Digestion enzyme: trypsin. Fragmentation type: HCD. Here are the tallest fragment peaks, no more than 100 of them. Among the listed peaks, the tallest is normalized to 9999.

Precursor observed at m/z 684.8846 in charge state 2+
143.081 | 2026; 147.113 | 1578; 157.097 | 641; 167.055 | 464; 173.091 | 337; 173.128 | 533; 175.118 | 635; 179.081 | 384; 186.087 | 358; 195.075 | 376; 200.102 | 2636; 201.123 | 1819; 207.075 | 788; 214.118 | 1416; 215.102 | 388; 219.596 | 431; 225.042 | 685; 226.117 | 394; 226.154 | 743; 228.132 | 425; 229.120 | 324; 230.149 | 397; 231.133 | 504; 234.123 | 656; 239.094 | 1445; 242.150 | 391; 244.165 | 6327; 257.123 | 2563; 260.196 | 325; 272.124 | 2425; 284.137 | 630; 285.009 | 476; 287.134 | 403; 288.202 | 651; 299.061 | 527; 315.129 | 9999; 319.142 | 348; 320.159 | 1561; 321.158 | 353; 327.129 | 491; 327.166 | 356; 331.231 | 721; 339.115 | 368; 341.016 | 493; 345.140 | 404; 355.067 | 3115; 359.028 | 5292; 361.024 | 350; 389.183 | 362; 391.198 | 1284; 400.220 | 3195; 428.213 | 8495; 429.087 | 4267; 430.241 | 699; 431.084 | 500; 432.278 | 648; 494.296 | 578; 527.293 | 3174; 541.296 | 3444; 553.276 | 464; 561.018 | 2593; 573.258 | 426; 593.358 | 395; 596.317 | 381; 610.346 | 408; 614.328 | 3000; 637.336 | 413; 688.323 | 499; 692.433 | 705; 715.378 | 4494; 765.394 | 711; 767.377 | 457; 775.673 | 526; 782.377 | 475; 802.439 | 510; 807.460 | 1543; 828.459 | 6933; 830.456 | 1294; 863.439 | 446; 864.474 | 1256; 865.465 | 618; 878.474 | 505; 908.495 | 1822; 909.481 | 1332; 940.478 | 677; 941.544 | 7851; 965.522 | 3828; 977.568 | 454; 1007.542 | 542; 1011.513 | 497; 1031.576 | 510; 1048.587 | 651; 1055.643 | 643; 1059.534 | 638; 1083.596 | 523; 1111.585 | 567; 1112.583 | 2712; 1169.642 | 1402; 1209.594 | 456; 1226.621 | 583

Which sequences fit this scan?
[Carbamyl]-GVDILLTSPWPK - high, 90%

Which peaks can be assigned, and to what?
147.113	y1
200.102	b2
201.123	int DI-CO
215.102	int VD
226.154	y2-H2O
229.120	int DI
244.165	y2
284.137	int PW
287.134	a3
315.129	b3
400.220	a4
428.213	b4
430.241	y3
527.293	y4
541.296	b5
596.317	y5-H2O
614.328	y5
715.378	y6
828.459	y7
941.544	y8
1169.642	y10

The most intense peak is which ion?
Ion b3 is the peak at m/z 315.129: the first 3 residues (GVD), charge 1+.

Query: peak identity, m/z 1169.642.
For m/z 1169.642, the assignment is y10: the last 10 residues (DILLTSPWPK), charge 1+.

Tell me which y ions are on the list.
y1, y2, y3, y4, y5, y6, y7, y8 and y10.